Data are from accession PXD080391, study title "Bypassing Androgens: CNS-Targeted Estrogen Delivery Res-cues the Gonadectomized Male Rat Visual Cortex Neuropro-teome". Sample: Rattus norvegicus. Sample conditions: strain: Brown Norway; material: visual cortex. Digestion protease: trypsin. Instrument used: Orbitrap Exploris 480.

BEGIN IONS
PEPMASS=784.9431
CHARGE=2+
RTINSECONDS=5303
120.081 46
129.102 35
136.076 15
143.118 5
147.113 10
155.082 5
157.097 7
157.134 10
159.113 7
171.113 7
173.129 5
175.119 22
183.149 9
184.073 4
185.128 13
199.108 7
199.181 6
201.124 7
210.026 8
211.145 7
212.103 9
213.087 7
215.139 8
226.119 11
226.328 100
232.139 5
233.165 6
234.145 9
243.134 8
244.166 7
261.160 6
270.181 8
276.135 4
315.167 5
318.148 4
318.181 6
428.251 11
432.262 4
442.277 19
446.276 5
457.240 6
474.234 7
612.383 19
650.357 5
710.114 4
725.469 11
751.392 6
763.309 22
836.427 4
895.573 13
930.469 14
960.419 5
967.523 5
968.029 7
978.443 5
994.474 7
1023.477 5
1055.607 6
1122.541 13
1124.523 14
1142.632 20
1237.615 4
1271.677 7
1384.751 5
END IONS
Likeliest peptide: ALLESC[Carbamidomethyl]GLLGLPLGR, almost certain
Mods: carbamidomethylation on C6
Elemental formula: C69H121N19O20S
Precursor error: -2.5 ppm
Matched intensity: 22%
Backbone bonds with an ion: 10 of 14
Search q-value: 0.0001
Protein match: IQ motif and SEC7 domain-containing protein 3 (Iqsec3, Q76M68)
Location: 365-379
Order taken from the database: A1-L2, G7-L8, G10-L11, P12-L13
Interpreted peaks:
- 175.119: y1
- 1142.632: y11
- 612.383: y6
- 442.277: y4
- 185.128: b2
- 895.573: y9
- 725.469: y7
- 157.134: a2
- 1271.677: y12
- 1055.607: y10
- 232.139: y2
- 1384.751: y13
Likely also present: LGFQGAQDLANMFR, 2+, precursor 784.39. Ions: b2 171.113, b3 318.181, y6 751.392, b9 930.469, y8 994.474, y10 1122.541